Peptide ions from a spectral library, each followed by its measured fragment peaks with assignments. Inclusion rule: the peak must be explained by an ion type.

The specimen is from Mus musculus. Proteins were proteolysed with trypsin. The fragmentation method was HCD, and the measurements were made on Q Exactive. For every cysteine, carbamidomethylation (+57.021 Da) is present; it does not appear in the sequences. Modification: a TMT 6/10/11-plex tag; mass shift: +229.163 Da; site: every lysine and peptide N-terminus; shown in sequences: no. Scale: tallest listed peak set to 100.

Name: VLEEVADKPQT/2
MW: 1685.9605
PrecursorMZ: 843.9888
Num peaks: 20
230.170 100 cleaved tag
301.244 24 a1+
329.239 33 b1+
345.177 5 y3+
414.329 2 a2+
442.323 17 b2+
543.372 3 a3+
571.366 15 b3+
583.376 3 int KPQ
671.903 8 b8++
672.408 12 b8++ iso1
700.409 18 b4+
702.436 27 y4+
784.460 3 b10++
799.477 9 b5+
817.464 2 y5+
870.513 6 b6+
888.496 5 y6+
985.541 18 b7+
1358.733 2 y10+
Certainty: 99%

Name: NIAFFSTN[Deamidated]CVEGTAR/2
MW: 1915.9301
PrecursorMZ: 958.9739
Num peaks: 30
120.081 11 immonium F
133.043 3 immonium C(cam)
158.093 8 y1-NH3+
173.092 3 int TA
175.119 22 y1+
229.130 4 y2-NH3+
230.171 74 cleaved tag
246.156 4 y2+
316.219 23 a1+
344.214 100 b1+
387.199 6 y4-NH3+
404.226 31 y4+
429.303 33 a2+
457.298 43 b2+
500.340 3 a3+
511.309 3 b3-NH3+
528.335 42 b3+
647.408 9 a4+
675.403 27 b4+
774.358 3 y7-H2O+
775.344 6 y7-NH3+
792.368 57 y7+
794.475 14 a5+
822.473 9 b5+
907.394 7 y8+
909.501 5 b6+
950.462 3 p-NH3++
1095.472 3 y10+
1125.576 4 b8+
1460.644 3 y13+
Certainty: 99%